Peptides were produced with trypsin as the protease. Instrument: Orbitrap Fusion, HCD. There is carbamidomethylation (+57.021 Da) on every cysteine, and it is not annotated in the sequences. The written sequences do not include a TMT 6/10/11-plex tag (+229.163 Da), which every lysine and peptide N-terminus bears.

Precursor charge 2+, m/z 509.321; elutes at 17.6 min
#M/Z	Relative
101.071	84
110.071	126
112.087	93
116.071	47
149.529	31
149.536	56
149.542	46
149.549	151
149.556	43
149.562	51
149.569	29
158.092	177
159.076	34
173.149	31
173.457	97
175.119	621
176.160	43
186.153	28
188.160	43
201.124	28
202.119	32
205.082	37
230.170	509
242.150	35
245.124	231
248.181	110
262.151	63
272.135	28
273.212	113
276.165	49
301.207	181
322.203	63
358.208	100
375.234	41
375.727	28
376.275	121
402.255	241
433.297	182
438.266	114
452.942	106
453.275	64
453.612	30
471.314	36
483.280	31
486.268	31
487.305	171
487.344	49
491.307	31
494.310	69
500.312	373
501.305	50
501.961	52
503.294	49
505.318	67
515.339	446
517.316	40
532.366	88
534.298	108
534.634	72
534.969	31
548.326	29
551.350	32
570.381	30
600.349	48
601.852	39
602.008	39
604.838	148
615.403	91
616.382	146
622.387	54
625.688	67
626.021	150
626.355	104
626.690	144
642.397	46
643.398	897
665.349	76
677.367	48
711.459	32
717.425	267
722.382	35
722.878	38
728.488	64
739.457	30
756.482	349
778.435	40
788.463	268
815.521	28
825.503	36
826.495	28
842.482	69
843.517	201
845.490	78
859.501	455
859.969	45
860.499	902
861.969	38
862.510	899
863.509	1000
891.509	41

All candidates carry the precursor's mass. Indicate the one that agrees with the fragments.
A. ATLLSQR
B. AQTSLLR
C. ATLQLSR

Choice C (ATLQLSR). b and y ions matched: 8 for A, 4 for B and 12 for C.

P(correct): 90%
Fragment annotation: 101.071: immonium Q, 112.087: immonium R-NH3, 158.092: y1-NH3, 175.119: y1, 230.170: tag ion, 245.124: y2-NH3, 262.151: y2, 273.212: a1, 301.207: b1, 358.208: y3-NH3, 375.234: y3, 402.255: b2, 486.268: y4-NH3, 487.344: a3, 500.312: precursor-H2O++, 503.294: y4, 515.339: b3, 615.403: a4, 616.382: y5, 643.398: b4, 717.425: y6, 728.488: a5, 739.457: b5-NH3, 756.482: b5, 815.521: a6, 825.503: b6-H2O, 826.495: b6-NH3, 843.517: b6